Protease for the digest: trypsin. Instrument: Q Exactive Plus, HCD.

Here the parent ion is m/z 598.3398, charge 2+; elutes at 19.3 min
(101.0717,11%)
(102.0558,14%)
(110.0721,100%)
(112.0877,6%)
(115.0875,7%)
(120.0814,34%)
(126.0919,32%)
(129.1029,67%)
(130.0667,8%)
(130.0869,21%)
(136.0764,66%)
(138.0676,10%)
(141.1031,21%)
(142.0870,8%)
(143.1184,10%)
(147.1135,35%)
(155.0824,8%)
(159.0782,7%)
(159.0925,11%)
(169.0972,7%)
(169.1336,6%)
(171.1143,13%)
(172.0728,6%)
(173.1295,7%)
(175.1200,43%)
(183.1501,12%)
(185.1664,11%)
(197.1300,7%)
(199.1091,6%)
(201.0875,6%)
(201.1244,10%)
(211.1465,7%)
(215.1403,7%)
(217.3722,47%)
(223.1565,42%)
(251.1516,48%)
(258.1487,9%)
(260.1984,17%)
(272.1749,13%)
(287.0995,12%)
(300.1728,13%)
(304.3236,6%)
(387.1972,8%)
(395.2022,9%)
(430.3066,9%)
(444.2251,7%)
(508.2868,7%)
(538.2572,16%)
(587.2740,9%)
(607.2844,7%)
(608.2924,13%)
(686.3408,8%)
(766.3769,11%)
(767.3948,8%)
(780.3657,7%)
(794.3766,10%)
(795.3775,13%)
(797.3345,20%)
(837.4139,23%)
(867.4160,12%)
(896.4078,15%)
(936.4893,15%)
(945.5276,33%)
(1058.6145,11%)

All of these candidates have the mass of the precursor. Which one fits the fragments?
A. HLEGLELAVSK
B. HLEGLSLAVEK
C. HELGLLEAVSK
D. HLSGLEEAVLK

Selected: D, HLSGLEEAVLK. Per candidate, the matched b and y ions number 4 for A, 4 for B, 2 for C and 11 for D.

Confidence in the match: confident
Assignments: 147.1135 y1; 260.1984 y2; 430.3066 y4; 945.5276 y9; 1058.6145 y10; 251.1516 b2; 395.2022 b4; 508.2868 b5; 766.3769 b7; 837.4139 b8; 936.4893 b9; 129.1029 y1-18; 130.0869 y1-17; 223.1565 a2; 258.1487 int. LSG; 102.0558 imm. E; 110.0721 imm. H